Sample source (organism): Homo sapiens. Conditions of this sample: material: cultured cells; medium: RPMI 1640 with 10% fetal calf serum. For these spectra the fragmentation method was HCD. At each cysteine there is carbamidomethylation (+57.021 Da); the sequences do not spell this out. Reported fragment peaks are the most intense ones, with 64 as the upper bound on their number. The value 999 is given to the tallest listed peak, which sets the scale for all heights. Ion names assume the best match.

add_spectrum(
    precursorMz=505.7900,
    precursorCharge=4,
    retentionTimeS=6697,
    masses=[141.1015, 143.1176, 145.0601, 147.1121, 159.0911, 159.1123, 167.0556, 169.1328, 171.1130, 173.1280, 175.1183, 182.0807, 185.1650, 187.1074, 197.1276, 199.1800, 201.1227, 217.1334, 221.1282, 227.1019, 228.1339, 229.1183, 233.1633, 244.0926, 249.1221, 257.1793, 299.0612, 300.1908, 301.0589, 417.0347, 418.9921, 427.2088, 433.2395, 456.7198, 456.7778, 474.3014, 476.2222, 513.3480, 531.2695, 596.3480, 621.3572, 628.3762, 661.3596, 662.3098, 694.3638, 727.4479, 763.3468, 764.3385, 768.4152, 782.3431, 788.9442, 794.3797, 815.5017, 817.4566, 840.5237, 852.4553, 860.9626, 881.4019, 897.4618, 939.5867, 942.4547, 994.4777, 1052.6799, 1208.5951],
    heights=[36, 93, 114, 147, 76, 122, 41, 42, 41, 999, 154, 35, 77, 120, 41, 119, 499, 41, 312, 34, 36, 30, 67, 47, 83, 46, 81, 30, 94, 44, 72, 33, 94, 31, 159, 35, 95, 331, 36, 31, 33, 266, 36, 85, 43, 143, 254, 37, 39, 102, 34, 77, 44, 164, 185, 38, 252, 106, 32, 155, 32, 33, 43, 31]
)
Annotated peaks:
147.1121  y1 +K
513.3480  y4 +LRP
257.1793  y4 2+
628.3762  y5 +D
727.4479  y6 +V
840.5237  y7 +L
939.5867  y8 +V
1052.6799  y9 +L
788.9442  y14 2+
817.4566  y15 2+ +G
860.9626  y16 2+ +S
201.1227  b2 +SL
300.1908  b3 +V
852.4553  y16-NH3 2+
173.1280  a2
145.0601  internal SG
159.1123  internal VS-CO
187.1074  internal VS
229.1183  internal DL
Plausible peptides: {"SLVSGGTDNHLVLVDLRPK": "fairly high"}
Modified residues: none
Molecular formula: C88H150N26O28
Mass error: +9.7 ppm
Matched intensity: 54%
Taxon: Homo sapiens
Precursor neutral mass: 2019.131 Da
Order not fixed by the main ion series: S1-L2, G6-H10, L16-P18